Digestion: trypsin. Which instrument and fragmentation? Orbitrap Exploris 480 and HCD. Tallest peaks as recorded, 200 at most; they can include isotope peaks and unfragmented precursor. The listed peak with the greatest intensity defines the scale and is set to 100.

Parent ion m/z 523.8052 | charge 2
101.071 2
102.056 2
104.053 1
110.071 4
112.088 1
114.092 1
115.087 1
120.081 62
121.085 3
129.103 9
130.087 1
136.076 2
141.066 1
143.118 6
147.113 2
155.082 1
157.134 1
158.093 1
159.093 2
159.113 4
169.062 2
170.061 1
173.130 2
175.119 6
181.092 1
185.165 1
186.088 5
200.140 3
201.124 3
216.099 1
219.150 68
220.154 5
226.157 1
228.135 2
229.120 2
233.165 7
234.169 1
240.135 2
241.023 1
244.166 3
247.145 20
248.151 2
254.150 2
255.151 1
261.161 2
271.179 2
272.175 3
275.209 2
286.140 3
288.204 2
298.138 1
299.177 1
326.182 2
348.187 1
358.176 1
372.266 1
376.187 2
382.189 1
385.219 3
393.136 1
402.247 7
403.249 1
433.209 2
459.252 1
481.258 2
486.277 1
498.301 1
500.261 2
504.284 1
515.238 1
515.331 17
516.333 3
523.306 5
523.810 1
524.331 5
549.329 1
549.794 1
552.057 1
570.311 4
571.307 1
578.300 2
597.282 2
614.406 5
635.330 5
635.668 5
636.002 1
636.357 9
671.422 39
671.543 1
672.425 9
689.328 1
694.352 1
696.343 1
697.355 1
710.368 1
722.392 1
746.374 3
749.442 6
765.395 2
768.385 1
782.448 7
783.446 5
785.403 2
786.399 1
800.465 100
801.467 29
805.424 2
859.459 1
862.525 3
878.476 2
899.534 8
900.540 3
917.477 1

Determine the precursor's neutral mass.
The value is 1045.596 Da, the product of (m/z − 1.00728) and 2.

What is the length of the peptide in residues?
Length: 9 residues.

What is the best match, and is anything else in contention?
FVEGVINLR (0.99)

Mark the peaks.
175.119 [y1]; 288.204 [y2]; 402.247 [y3]; 515.331 [y4]; 614.406 [y5]; 671.422 [y6]; 800.465 [y7]; 899.534 [y8]; 247.145 [b2]; 376.187 [b3]; 433.209 [b4]; 158.093 [y1-NH3]; 271.179 [y2-NH3]; 385.219 [y3-NH3]; 498.301 [y4-NH3]; 782.448 [y7-H2O]; 358.176 [b3-H2O]; 219.150 [a2]; 200.140 [internal-IN-CO]; 201.124 [internal-VE-CO]; 228.135 [internal-IN]; 229.120 [internal-VE]; 286.140 [internal-VEG]; 102.056 [immonium E]; 112.088 [immonium R-NH3]; 120.081 [immonium F]; 121.085 [immonium F+i]; 220.154 [a2+i]; 248.151 [b2+i]; 403.249 [y3+i]; 516.333 [y4+i]; 672.425 [y6+i]; 783.446 [y7-H2O+i]; 801.467 [y7+i]; 900.540 [y8+i]

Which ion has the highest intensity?
Peak m/z 800.465 -> y7: the last 7 residues (EGVINLR), charge 1+.